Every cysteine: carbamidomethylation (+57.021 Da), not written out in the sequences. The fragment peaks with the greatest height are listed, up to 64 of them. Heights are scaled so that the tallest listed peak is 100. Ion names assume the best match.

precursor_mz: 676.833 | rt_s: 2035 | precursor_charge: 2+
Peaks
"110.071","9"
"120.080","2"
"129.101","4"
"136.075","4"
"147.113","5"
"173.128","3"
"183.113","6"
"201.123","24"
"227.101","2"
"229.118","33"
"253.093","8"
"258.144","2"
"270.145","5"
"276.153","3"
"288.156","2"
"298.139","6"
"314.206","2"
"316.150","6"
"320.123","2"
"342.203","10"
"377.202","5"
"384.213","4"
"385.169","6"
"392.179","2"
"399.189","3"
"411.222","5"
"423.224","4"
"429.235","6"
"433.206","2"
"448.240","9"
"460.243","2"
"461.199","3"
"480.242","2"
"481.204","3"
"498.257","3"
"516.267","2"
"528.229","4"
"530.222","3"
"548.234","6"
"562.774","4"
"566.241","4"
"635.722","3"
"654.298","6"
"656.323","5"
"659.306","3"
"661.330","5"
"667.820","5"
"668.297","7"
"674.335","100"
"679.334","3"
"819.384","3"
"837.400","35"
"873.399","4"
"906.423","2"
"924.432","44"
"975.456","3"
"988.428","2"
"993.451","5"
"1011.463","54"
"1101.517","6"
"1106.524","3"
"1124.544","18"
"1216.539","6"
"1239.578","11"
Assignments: y1 +K at 147.113, y2 +E at 276.153, y3 +T at 377.202, y4 +A at 448.240, y6 +PE at 674.335, y7 +Y at 837.400, y8 +S at 924.432, y9 +S at 1011.463, y10 +L at 1124.544, y10++ at 562.774, y11 +D at 1239.578, b2 +LD at 229.118, b3 +L at 342.203, b4 +S at 429.235, b5 +S at 516.267, b6 +Y at 679.334, y1-H2O at 129.101, y2-H2O at 258.144, y6-H2O at 656.323, y7-H2O at 819.384, y8-H2O at 906.423, y9-H2O at 993.451, b4-H2O at 411.222, b5-H2O at 498.257, a2 at 201.123, a3 at 314.206, internal-PE at 227.101, internal-LSS-H2O at 270.145, internal-LSS at 288.156, internal-PEA at 298.139, internal-DLS at 316.150, internal-PEAT at 399.189, internal-PEATE at 528.229, imm(Y) at 136.075
Rank 1: LDLSSYPEATEK
Confidence: secure
Close rivals: none in contention
Modifications: none | Monoisotopic mass: 1351.6507 Da | Share of listed intensity explained: 78% | Cleavages seen: 10 of 11 | Order taken from the database: P7-E8

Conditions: Conditions of this sample: run type: standard. Peptides were fragmented with HCD. The peptides are synthetic standards.